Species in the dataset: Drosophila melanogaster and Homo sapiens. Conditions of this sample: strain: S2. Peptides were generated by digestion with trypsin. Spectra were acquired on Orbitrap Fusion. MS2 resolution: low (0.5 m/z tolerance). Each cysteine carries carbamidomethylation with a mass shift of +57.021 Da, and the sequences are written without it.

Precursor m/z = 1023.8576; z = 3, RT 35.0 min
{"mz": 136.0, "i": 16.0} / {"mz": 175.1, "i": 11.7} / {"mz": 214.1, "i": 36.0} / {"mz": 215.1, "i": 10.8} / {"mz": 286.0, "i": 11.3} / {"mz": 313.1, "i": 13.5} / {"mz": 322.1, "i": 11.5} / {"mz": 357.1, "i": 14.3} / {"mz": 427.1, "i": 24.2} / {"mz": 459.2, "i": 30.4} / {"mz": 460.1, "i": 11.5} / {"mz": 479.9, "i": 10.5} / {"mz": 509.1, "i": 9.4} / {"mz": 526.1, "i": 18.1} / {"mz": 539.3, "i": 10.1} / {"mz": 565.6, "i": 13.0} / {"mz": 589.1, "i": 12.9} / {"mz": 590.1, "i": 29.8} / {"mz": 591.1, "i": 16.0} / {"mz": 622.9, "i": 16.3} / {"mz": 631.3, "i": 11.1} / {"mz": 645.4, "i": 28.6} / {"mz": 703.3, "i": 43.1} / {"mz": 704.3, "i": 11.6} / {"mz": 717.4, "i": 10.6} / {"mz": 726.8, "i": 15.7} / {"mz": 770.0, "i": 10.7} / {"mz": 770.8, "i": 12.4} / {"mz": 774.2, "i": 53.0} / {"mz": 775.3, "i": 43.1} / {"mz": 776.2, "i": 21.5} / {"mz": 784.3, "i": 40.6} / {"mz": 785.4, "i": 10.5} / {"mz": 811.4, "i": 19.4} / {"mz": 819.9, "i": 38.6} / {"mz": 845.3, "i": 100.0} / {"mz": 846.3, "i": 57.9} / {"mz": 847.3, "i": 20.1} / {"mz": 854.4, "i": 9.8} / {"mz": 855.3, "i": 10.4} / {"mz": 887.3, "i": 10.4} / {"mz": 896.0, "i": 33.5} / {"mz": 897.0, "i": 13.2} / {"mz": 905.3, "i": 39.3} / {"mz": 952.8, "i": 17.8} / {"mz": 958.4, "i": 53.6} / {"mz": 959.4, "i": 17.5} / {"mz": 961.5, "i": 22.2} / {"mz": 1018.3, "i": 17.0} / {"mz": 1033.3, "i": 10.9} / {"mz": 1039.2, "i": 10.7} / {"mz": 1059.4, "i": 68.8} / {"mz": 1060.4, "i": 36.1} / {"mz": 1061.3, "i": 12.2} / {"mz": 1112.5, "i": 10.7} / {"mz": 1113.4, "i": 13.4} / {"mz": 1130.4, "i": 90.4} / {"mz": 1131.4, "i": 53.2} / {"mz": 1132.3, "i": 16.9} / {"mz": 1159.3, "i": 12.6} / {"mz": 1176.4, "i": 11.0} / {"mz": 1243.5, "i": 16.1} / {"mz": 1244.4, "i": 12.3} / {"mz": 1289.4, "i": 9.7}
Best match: VNVNVLNHDGNLYDASTIATLAALMHFR
Conf.: almost certain, 99%
Theoretical neutral mass: 3068.5502 Da
Precursor error: +0.3 ppm
Explained intensity: 70%
Cleavages seen: 21 of 27
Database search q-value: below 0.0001
Protein: Exosome complex component RRP45 (Rrp45, Q8T4A9)
Residues: 140-167
Taxon: Drosophila melanogaster
Neutral mass: 3068.551 Da
Residues whose order the peaks leave open: V1-N2, L6-D9, G10-N11, S16-T17
Ions assigned:
- 136.0: Y immonium
- 175.1: y(1)
- 214.1: b(2)
- 313.1: b(3)
- 322.1: y(2)
- 427.1: b(4)
- 459.2: y(3)
- 460.1: y(3) isotope
- 509.1: b(5)-NH3
- 526.1: b(5)
- 590.1: y(4)
- 645.4: b(12)^2
- 703.3: y(5)
- 704.3: y(5) isotope
- 726.8: b(13)^2
- 774.2: y(6)
- 784.3: b(14)^2
- 819.9: b(15)^2
- 845.3: y(7)
- 846.3: y(7) isotope
- 854.4: b(16)-H2O^2
- 952.8: y(26)^3
- 958.4: y(8)
- 959.4: y(8) isotope
- 961.5: b(18)-H2O^2
- 1033.3: y(19)^2
- 1059.4: y(9)
- 1060.4: y(9) isotope
- 1113.4: b(21)^2 or y(10)-NH3
- 1130.4: y(10)
- 1131.4: y(10) isotope
- 1159.3: y(21)^2 or b(11)-NH3
- 1176.4: b(11)
- 1243.5: y(11)
- 1244.4: y(11) isotope
- 1289.4: b(12)